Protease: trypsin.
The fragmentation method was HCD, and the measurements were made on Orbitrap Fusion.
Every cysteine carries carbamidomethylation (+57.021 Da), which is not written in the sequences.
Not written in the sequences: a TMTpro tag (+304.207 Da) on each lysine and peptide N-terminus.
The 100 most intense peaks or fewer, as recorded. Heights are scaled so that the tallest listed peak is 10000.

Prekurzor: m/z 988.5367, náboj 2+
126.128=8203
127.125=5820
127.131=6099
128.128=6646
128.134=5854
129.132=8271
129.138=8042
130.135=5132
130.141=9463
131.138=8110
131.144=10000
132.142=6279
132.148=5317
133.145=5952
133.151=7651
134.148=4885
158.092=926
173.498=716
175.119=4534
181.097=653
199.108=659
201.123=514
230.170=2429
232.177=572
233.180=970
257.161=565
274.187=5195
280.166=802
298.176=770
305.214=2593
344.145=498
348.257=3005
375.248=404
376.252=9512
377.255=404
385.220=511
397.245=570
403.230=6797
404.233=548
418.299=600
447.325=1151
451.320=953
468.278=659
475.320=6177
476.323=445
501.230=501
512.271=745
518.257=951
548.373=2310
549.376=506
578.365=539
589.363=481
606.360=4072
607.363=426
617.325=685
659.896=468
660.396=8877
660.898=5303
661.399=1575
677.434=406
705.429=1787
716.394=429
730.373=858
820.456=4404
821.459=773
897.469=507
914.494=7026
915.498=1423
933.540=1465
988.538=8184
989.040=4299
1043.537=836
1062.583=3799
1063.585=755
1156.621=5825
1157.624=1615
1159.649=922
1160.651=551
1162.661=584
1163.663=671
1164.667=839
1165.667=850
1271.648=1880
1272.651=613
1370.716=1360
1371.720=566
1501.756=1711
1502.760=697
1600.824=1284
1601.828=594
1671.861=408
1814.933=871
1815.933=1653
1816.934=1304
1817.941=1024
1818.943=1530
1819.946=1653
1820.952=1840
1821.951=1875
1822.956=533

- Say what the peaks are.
    175.119 y1 +R
  274.187 y2 +V
  403.230 y3 +E
  518.257 y4 +D
  617.325 y5 +V
  716.394 y6 +V
  914.494 y8 +PT
  1043.537 y9 +E
  1156.621 y10 +L
  1271.648 y11 +D
  1370.716 y12 +V
  1501.756 y13 +M
  1600.824 y14 +V
  376.252 b1 +A
  475.320 b2 +V
  606.360 b3 +M
  705.429 b4 +V
  820.456 b5 +D
  933.540 b6 +L
  1062.583 b7 +E
  158.092 y1-NH3
  257.161 y2-NH3
  385.220 y3-H2O
  501.230 y4-NH3
  897.469 y8-NH3
  348.257 a1
  447.325 a2
  578.365 a3
  677.434 a4
  988.538 parent++
  181.097 internal PT-H2O
  199.108 internal PT
  201.123 internal TV
  280.166 internal PTV-H2O
  298.176 internal PTV
  344.145 internal VDE
  397.245 internal PTVV
  512.271 internal PTVVD
  305.214 whole tag
  126.128 reporter ion
  127.125 reporter ion
  127.131 reporter ion
  128.128 reporter ion
  128.134 reporter ion
  129.132 reporter ion
  129.138 reporter ion
  130.135 reporter ion
  130.141 reporter ion
  131.138 reporter ion
  131.144 reporter ion
  132.142 reporter ion
  132.148 reporter ion
  133.145 reporter ion
  133.151 reporter ion
  134.148 reporter ion
  377.255 b1 isotope
  404.233 y3 isotope
  476.323 b2 isotope
  607.363 b3 isotope
  821.459 b5 isotope
  915.498 y8 isotope
  989.040 parent++ isotope
  1063.585 b7 isotope
  1157.624 y10 isotope
  1272.651 y11 isotope
  1371.720 y12 isotope
  1502.760 y13 isotope
  1601.828 y14 isotope

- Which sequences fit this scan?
  AVMVDLEPTVVDEVR (near certain, 99%)

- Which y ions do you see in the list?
  y1, y2, y3, y4, y5, y6, y8, y9, y10, y11, y12, y13 and y14.